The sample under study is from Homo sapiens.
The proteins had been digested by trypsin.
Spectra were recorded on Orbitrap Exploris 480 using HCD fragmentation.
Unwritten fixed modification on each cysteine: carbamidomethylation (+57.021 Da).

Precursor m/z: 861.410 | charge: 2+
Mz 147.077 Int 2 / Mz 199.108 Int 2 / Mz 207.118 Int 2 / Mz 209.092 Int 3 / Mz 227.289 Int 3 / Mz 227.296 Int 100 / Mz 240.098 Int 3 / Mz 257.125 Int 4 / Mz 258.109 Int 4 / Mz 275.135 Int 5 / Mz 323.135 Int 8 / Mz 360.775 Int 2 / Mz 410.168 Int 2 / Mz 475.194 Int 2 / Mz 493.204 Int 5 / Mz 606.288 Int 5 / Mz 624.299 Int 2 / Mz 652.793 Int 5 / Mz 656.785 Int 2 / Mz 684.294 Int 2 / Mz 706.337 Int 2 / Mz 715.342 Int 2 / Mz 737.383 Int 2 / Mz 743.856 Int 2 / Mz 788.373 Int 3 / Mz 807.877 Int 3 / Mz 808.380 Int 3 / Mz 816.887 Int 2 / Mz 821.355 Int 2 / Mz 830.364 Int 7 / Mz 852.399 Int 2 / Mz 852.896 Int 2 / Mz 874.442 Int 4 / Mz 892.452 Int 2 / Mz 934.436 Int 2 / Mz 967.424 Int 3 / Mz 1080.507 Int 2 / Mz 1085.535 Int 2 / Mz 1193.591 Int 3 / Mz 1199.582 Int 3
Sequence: EPNSTILHPNGGTEQGA - probable, 90%
Chemical formula: C71H112N22O28
Matched intensity: 36%
Protein: Plasma membrane ascorbate-dependent reductase CYBRD1 (CYBRD1, Q53TN4)
Position in protein: 229-245
Species: Homo sapiens
Explained peaks: 147.08 [y2], 199.11 [a2], 209.09 [b2-H2O], 257.13 [y3-H2O], 258.11 [y3-NH3], 275.14 [y3], 323.14 [b3-H2O], 410.17 [b4-H2O], 624.30 [b6-H2O], 715.34 [b14-H2O^2], 737.38 [b7-H2O], 788.37 [b15^2], 807.88 [b16-H2O^2], 808.38 [b16-H2O^2 13C], 816.89 [b16^2], 830.36 [y9], 852.40 [parent-H2O^2], 852.90 [parent-NH3^2], 874.44 [b8-H2O], 892.45 [b8], 967.42 [y10], 1080.51 [y11], 1085.54 [b10-H2O], 1193.59 [y12], 1199.58 [b12-H2O]